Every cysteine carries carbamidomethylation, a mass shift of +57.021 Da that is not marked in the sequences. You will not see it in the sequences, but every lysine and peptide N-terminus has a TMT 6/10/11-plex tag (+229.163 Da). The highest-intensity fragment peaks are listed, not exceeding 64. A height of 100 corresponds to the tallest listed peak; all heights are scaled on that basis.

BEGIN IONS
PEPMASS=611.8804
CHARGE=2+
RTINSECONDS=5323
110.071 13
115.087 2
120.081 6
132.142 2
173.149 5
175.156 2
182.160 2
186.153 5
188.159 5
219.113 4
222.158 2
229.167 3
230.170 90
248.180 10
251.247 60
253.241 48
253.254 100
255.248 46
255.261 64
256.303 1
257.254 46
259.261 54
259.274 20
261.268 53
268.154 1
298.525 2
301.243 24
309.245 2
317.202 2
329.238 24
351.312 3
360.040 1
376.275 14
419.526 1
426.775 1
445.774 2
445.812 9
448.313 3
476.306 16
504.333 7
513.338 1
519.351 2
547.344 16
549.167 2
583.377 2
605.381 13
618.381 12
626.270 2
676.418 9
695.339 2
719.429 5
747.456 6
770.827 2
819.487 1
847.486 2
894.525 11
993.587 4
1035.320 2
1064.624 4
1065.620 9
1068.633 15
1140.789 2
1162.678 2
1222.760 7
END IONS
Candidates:
* VFAATQK (firm)
Mods: only the fixed ones | Calculated monoisotopic mass: 1221.7487 Da | Error: -2.0 ppm | Bonds covered: 6 of 6 | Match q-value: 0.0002 | Order not shown by the fragments: none
Fragment annotation:
y1 376.275
y2 504.333
y3 605.381
y4 676.418
y5 747.456
y6 894.525
b1 329.238
b2 476.306
b3 547.344
b4 618.381
b5 719.429
b6 847.486
a1 301.243
a2 448.313
a3 519.351
a6 819.487
precursor 1222.760
Imm-F 120.081
intact tag 230.170

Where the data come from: Sample origin: Mytilus galloprovincialis. Recorded for this sample: material: oocytes; multiplexed conditions: seawater control, DMSO 1.5 M, ethylene glycol 1.5 M, each cryoprotectant with flash freezing or monitored slow freezing; fraction: 7. Protease: trypsin. Tandem mass spectra were obtained on LTQ Orbitrap Elite.